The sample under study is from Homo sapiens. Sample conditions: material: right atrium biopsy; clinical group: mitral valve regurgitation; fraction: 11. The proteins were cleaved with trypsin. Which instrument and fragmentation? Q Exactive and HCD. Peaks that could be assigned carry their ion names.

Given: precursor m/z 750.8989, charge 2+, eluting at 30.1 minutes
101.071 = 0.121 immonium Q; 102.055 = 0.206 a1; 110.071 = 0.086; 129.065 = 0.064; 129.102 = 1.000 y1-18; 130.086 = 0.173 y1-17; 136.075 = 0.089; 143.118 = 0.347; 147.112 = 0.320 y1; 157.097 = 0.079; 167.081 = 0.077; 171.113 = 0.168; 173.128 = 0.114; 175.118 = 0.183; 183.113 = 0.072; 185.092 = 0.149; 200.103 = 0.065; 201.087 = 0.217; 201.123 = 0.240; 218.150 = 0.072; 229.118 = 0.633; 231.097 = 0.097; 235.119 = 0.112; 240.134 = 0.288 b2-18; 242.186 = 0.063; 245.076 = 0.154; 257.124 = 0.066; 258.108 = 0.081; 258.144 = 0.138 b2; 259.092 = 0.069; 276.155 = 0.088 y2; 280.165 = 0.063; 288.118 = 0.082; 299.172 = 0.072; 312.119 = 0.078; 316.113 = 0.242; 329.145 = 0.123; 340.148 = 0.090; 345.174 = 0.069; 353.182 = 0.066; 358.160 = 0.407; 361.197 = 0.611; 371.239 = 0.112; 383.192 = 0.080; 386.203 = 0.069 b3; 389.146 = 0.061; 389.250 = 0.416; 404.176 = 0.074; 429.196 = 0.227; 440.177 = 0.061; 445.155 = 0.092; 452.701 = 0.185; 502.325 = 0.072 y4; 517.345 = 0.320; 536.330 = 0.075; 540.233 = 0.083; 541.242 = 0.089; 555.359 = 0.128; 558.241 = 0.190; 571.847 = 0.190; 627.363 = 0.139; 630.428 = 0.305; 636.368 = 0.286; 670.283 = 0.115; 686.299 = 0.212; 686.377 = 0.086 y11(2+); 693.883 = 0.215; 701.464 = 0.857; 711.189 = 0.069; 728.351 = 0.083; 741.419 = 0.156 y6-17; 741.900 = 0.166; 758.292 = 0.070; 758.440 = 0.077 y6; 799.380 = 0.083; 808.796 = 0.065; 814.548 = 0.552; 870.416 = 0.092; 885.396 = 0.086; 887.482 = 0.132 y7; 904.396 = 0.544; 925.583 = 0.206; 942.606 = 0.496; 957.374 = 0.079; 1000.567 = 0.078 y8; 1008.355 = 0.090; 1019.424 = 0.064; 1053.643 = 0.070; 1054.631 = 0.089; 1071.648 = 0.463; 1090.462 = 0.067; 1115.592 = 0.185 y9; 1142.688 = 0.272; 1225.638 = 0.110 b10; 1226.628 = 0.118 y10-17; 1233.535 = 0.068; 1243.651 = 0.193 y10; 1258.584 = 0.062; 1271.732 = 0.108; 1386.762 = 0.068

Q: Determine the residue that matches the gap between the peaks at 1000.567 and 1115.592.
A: Spacing 115.025 -> aspartate (D), residue mass 115.027.

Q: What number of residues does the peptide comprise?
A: The peptide is 12 residues long.

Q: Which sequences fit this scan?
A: EKQDLEQQLLEK, 99%
Further peaks fit a co-eluting peptide: LDEAEQLALKGGKK [z=2] - b2 at 229.12 | b3 at 358.16 | y4 at 389.25 | b4 at 429.20 | y5 at 517.35 | b5 at 558.24 | y6 at 630.43 | b6 at 686.30 | y7 at 701.46 | b7 at 799.38 | y8 at 814.55 | b8 at 870.42 | y9 at 942.61 | y10 at 1071.65 | y11 at 1142.69 | y12 at 1271.73 | y13 at 1386.76